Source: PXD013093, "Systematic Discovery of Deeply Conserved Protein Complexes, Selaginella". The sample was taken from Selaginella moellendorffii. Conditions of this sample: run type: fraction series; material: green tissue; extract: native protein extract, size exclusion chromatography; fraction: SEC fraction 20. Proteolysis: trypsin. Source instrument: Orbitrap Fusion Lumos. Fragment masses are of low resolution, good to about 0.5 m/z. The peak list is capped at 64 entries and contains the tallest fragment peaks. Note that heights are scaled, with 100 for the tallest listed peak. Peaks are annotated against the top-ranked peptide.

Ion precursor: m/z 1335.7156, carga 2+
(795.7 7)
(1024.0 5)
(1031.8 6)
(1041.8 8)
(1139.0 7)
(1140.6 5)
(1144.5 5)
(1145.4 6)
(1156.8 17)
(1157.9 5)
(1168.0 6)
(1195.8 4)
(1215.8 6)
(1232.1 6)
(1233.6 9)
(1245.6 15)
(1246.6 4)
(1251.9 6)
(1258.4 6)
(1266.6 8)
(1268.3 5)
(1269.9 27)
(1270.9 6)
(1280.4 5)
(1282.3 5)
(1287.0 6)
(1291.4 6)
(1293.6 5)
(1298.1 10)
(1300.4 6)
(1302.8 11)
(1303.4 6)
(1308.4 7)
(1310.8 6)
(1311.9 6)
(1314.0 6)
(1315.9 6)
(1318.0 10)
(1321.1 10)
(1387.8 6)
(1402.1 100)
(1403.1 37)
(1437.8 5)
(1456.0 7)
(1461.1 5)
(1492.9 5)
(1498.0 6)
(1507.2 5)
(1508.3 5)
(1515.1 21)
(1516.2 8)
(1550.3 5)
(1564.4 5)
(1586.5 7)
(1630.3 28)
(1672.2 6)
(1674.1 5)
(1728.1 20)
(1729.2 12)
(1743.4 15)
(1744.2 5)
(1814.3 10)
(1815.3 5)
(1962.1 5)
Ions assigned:
m/z 1041.8: b10
m/z 1156.8: b11
m/z 1157.9: b11 iso1
m/z 1251.9: b12-H2O
m/z 1269.9: b12
m/z 1270.9: b12 iso1
m/z 1287.0: y12-H2O
m/z 1402.1: y13
m/z 1403.1: y13 iso1
m/z 1498.0: y14-NH3
m/z 1515.1: y14
m/z 1516.2: y14 iso1
m/z 1630.3: y15
m/z 1743.4: y16
m/z 1744.2: y16 iso1
m/z 1814.3: y17
m/z 1815.3: y17 iso1
Top hit: LLESADDLALDIPDATDVLALFLAR
Estimated probability: 90%
Modified residues: none
Formula: C120H196N28O40
Mass error: +0.1 ppm
Cleavages seen: 5 of 24
Precursor neutral mass: 2669.417 Da